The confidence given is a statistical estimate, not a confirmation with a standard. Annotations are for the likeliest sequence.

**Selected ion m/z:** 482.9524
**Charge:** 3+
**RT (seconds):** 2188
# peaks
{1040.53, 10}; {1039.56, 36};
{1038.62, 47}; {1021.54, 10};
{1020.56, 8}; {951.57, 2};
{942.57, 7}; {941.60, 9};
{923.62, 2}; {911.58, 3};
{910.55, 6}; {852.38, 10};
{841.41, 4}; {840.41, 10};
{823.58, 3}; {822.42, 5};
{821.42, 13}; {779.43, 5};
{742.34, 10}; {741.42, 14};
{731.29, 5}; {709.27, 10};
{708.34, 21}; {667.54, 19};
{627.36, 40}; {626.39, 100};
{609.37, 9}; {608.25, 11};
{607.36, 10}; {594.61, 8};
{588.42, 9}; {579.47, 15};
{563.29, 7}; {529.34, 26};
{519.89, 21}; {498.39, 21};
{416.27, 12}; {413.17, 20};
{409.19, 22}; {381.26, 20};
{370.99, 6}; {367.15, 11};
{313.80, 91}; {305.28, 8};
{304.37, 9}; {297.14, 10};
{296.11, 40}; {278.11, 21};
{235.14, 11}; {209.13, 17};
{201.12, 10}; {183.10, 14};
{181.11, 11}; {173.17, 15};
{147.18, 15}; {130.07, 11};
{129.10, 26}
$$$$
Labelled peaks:
m/z 173.17: a2
m/z 183.10: b2-H2O
m/z 201.12: b2
m/z 296.11: b3-H2O
m/z 304.37: y5++
m/z 367.15: b4-H2O
m/z 409.19: y3
m/z 519.89: b10++
m/z 607.36: y5
m/z 741.42: b7
m/z 840.41: b8
m/z 841.41: b8 isotope
m/z 923.62: b9-H2O
m/z 941.60: b9
m/z 942.57: b9 isotope
m/z 1020.56: b10-H2O
m/z 1038.62: b10
m/z 1039.56: b10 isotope
Candidates:
#1 SLLAVTRVTPAYR (0.80)
#2 none of these (0.20)
Measured neutral mass: 1445.835 Da

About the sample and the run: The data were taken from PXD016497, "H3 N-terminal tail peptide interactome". The biological material was derived from Xenopus laevis. Sample details: material: egg extract; extract: biotinylated H3.3 N-terminal tail peptide pull-down, streptavidin beads. Proteolysis was carried out with trypsin. Tandem mass spectra were obtained on Orbitrap Fusion by means of HCD fragmentation. Low-resolution MS/MS; allow 0.5 m/z on fragment masses.